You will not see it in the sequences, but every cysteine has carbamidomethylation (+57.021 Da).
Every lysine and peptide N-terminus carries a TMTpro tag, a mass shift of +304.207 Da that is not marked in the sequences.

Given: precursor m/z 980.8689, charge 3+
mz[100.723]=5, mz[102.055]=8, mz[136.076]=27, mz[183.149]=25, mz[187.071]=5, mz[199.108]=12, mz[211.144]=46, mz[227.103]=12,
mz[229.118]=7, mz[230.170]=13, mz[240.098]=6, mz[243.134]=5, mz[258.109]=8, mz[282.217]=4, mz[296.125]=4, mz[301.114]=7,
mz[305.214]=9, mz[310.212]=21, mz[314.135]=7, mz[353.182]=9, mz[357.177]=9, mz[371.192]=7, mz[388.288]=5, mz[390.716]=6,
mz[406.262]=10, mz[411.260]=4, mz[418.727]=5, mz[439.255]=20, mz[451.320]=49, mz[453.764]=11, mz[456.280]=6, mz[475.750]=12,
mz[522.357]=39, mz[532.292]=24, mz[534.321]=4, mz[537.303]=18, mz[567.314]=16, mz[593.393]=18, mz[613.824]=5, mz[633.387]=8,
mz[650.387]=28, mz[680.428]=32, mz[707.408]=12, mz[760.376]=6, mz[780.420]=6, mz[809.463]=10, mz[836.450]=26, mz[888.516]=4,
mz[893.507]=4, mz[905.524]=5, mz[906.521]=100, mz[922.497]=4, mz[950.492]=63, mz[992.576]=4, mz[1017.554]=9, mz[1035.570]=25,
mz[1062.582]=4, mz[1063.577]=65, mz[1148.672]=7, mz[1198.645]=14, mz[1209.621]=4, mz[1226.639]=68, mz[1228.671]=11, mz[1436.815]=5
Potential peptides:
1. TMLGENLYPLVEQLEPESAAK (prob. 0.99)
Elemental formula: C119[13C]14H216N26[15N]4O41S
Monoisotopic mass: 2939.5811 Da
Precursor error: +1.3 ppm
Backbone bonds with an ion: 15 of 20
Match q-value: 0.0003
Measured neutral mass: 2939.585 Da
Assigned peaks: 906.521 is y6, 1226.639 is b8, 1063.577 is b7, 950.492 is b6, 451.320 is y1, 211.144 is int PL, 522.357 is y2, 680.428 is y4, 650.387 is b3, 136.076 is imm(Y), 836.450 is b5, 183.149 is int PL-CO, 1035.570 is y7, 310.212 is int PLV, 439.255 is int PLVE, 537.303 is b2, 593.393 is y3, 567.314 is int PLVEQ, 1198.645 is a8, 227.103 is int EP, 707.408 is b4, 199.108 is int EP-CO, 453.764 is y6++, 406.262 is b1, 809.463 is y5, 1017.554 is y7-H2O, 353.182 is int EQL-H2O, 357.177 is int ENL, 305.214 is tag ion, 102.055 is imm(E), 258.109 is int EQ, 314.135 is int PES, 371.192 is int EQL, 229.118 is int VE, 301.114 is int GEN, 240.098 is int EQ-H2O, 187.071 is int GE, 243.134 is int LE, 922.497 is a6, 296.125 is int PES-H2O, 888.516 is y6-H2O, 1209.621 is b8-NH3

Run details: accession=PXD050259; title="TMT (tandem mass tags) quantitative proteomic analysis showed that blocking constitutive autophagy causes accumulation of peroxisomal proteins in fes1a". The biological material was derived from Arabidopsis thaliana. Sample details: material: seedlings; medium: MS solid medium. The sample was digested using trypsin. Data were collected with HCD fragmentation on Q Exactive HF.